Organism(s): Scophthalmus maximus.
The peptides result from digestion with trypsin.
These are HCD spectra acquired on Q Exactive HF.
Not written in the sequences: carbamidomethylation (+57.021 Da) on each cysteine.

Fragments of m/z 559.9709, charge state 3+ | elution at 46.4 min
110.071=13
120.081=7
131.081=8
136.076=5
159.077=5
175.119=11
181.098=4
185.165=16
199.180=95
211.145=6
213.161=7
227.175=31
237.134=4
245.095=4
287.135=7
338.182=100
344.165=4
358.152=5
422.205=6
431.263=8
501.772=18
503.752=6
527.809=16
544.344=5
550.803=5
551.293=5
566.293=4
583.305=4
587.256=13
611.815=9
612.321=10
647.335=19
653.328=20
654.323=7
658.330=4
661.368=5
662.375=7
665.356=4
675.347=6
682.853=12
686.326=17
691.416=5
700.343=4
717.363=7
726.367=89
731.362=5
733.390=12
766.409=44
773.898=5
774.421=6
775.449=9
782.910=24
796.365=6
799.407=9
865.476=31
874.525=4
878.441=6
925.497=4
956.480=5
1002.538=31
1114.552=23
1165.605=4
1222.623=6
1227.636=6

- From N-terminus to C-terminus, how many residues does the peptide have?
  It has 15 residues.

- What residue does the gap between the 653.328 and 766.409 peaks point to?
  The interval measures 113.081 and matches leucine or isoleucine (L/I), residue mass 113.084.

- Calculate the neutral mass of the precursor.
  Neutral mass: 1676.891 Da; formula: (m/z − 1.00728) × 3.

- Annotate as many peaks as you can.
  175.119 is y1 +R; 338.182 is y2 +Y; 566.293 is y4 +LD; 653.328 is y5 +S; 766.409 is y6 +L; 865.476 is y7 +V; 1002.538 is y8 +H; 501.772 is y8++; 1165.605 is y9 +Y; 583.305 is y9++; 1222.623 is y10 +G; 611.815 is y10++; 647.335 is y11++ +A; 682.853 is y12++ +A; 726.367 is y13++ +S; 782.910 is y14++ +L; 227.175 is b2 +IL; 717.363 is y13-H2O++; 773.898 is y14-H2O++; 199.180 is a2; 131.081 is internal SA-CO; 159.077 is internal SA; 185.165 is internal VL-CO; 213.161 is internal VL; 237.134 is internal HV; 287.135 is internal SAAG; 358.152 is internal GYH; 110.071 is imm. H; 136.076 is imm. Y; 612.321 is y10++ isotope

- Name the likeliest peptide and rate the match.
  ILSAAGYHVLSLDYR (prob. 99%)

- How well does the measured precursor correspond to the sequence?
  The calculated m/z equals 559.9701; accordingly, the error equals +1.3 ppm.

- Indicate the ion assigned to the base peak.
  You are looking at y2 at m/z 338.182, which corresponds to the last 2 residues (YR), charge 1+.

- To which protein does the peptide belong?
  Putative monoacylglycerol lipase ABHD12-like (SMAX5B_009088, A0A2U9CHQ8), residues 120 to 134 (shared; other genes: 2).

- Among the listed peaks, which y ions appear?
  y1, y2, y4, y5, y6, y7, y8, y9, y10, y11, y12, y13 and y14.